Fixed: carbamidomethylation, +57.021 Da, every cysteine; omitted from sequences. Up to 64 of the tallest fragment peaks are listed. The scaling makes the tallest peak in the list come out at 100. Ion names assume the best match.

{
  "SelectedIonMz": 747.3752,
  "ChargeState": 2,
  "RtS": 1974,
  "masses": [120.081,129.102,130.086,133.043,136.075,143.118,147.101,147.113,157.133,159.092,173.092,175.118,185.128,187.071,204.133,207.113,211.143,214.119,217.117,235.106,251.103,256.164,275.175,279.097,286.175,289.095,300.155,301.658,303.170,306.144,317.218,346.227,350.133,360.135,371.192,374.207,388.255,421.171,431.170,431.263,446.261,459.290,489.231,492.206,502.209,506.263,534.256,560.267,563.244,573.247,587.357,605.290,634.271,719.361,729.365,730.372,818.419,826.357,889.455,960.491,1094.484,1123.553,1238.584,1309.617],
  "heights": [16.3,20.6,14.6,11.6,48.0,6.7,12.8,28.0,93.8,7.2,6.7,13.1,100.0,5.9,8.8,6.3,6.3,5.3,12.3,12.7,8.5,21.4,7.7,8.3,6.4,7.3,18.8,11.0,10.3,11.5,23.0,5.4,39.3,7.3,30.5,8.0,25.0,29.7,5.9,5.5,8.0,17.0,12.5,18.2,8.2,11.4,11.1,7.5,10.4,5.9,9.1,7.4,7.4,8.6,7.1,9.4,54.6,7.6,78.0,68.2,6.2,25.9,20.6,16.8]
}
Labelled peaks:
* 147.113 = y1 +K
* 317.218 = y3 +GI
* 388.255 = y4 +A
* 459.290 = y5 +A
* 818.419 = y8 +ACQ
* 889.455 = y9 +A
* 960.491 = y10 +A
* 1123.553 = y11 +Y
* 1238.584 = y12 +D
* 1309.617 = y13 +A
* 185.128 = b2 +AL
* 256.164 = b3 +A
* 371.192 = b4 +D
* 534.256 = b5 +Y
* 605.290 = b6 +A
* 129.102 = y1-H2O
* 130.086 = y1-NH3
* 157.133 = a2
* 506.263 = a5
* 187.071 = int. AD
* 207.113 = int. YA-CO
* 214.119 = int. AAA
* 235.106 = int. YA
* 251.103 = int. DY-CO
* 279.097 = int. DY
* 289.095 = int. CQ
* 300.155 = int. LAD
* 306.144 = int. YAA
* 350.133 = int. ADY
* 360.135 = int. ACQ
* 421.171 = int. ADYA
* 431.170 = int. AACQ
* 133.043 = imm(C(cam))
* 136.075 = imm(Y)
Sequence: ALADYAAACQAAGIK
Confidence: 99%
Other possibilities: n/a
Modifications: only the fixed ones; Formula: C64H104N18O21S; Precursor mass error: +1.0 ppm; Cleavages seen: 10 of 14; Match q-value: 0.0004; Precursor neutral mass: 1492.736 Da; Peptide ends: one end was not made by the enzyme; Order not fixed by the main ion series: A1-L2, A8-Q10, G13-I14

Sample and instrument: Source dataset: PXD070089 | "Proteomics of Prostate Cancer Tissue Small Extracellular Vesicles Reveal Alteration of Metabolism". The material is from Mus musculus. Experimental condition: material: prostate tissue small extracellular vesicles; extract: ultracentrifugation with iodixanol density cushion. Digestion: trypsin. The fragmentation method was HCD, and the measurements were made on Q Exactive HF.